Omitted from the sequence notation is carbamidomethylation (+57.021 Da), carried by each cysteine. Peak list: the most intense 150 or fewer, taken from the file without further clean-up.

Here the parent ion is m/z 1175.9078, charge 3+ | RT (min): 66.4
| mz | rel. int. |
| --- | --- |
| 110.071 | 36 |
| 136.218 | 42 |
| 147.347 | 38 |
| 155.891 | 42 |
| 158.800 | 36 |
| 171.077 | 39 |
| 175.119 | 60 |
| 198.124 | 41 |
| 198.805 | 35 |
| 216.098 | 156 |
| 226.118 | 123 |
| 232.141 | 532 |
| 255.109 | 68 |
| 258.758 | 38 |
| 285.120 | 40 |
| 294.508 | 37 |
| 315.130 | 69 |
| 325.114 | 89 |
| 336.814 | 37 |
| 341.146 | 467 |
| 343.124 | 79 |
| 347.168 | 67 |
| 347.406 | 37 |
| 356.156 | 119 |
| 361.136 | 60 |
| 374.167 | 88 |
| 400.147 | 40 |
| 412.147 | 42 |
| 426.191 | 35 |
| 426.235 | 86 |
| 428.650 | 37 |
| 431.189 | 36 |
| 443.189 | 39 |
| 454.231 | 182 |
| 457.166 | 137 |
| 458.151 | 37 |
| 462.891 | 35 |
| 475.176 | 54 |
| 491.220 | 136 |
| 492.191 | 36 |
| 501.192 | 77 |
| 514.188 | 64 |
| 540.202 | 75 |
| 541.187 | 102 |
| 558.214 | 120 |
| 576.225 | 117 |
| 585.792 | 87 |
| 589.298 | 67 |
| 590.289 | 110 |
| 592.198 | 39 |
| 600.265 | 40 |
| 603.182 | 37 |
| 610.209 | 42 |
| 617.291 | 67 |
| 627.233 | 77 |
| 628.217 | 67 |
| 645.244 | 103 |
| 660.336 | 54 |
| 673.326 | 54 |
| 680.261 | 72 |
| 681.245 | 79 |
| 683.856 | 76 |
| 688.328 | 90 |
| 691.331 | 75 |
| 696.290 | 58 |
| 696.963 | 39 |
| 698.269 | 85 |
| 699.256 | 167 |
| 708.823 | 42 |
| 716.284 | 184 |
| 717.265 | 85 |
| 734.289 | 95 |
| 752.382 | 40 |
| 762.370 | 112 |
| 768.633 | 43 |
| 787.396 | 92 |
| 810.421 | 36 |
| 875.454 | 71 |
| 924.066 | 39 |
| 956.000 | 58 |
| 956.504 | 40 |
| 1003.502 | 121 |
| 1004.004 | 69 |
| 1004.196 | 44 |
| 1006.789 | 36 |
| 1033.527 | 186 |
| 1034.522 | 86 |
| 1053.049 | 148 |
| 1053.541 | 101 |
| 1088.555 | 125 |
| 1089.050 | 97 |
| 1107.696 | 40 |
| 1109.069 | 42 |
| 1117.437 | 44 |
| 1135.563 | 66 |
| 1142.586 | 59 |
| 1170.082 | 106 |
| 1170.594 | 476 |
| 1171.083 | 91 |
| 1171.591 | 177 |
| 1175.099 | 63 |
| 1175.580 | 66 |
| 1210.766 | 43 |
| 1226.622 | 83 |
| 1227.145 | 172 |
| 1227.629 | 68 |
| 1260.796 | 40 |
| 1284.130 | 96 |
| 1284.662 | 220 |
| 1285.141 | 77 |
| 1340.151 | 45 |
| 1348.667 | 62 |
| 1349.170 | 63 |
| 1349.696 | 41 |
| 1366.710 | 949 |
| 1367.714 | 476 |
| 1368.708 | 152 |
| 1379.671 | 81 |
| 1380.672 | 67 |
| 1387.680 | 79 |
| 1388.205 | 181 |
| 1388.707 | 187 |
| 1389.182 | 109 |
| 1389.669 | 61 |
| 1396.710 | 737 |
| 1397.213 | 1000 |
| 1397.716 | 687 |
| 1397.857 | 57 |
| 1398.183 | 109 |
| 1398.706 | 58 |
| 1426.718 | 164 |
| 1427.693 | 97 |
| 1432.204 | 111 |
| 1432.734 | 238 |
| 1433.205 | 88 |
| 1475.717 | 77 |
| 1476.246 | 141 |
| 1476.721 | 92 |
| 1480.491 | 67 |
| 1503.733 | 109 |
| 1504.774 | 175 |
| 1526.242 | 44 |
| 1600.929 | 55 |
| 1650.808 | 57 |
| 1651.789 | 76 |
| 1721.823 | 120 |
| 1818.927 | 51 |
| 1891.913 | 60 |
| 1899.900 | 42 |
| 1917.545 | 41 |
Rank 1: SN(deam)GTNTSAPQDIYAVNGIAFHPVHGTLATVGSDGR (99%)
Mass error: +2.7 ppm | Intensity explained: 63% | Protein: mRNA export factor RAE1 (RAE1, P78406) | Protein's organism: Homo sapiens | Neutral mass: 3524.702 Da
Peak identities: 110.071: imm H, 175.119: y1, 198.124: int. PQ-CO, 216.098: int. TN, 226.118: int. PQ, 232.141: y2, 341.146: int. PQD, 343.124: b4-H2O, 347.168: y3, 361.136: b4, 374.167: int. GTNT, 454.231: int. PQDI, 457.166: b5-H2O, 458.151: b5-NH3, 475.176: b5, 491.220: y5, 558.214: b6-H2O, 576.225: b6, 585.792: y12++, 590.289: y6, 617.291: int. PQDIY, 645.244: b7-H2O, 673.326: y7-H2O, 683.856: y14++, 688.328: int. PQDIYA, 691.331: y7, 716.284: b8-H2O, 717.265: b8-NH3, 734.289: b8, 752.382: y15++, 762.370: y8, 875.454: y9, 1003.502: y20++, 1004.004: y20++ 13C, 1033.527: y11, 1034.522: y11 13C, 1053.049: y21++, 1088.555: y22++, 1089.050: y22++ 13C, 1170.082: y23++, 1170.594: y12, 1171.591: y12 13C, 1226.622: y24++, 1284.130: y25++, 1348.667: y14-H2O, 1349.696: y14-NH3, 1366.710: y14, 1367.714: y14 13C, 1368.708: y14 13C2, 1387.680: y27-H2O++, 1388.205: y27-NH3++, 1388.707: y27-NH3++ 13C, 1396.710: y27++, 1397.213: y27++ 13C, 1397.716: y27++ 13C2, 1432.204: y28++, 1475.717: y29++, 1503.733: y15, 1526.242: y30++, 1650.808: y16

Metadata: Sample organism: Homo sapiens. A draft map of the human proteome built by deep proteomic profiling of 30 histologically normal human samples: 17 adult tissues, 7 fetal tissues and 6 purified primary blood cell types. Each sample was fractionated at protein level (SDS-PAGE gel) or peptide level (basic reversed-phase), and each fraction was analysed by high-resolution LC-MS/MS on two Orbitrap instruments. Recorded for this sample: clinical group: histologically normal; time: adult; material: testis; extract: basic reversed-phase peptide fractionation; method: basic reversed-phase fractionation, LTQ Orbitrap Elite; fraction: 19. The proteins were cleaved with trypsin. The technique used to fragment the peptides was HCD.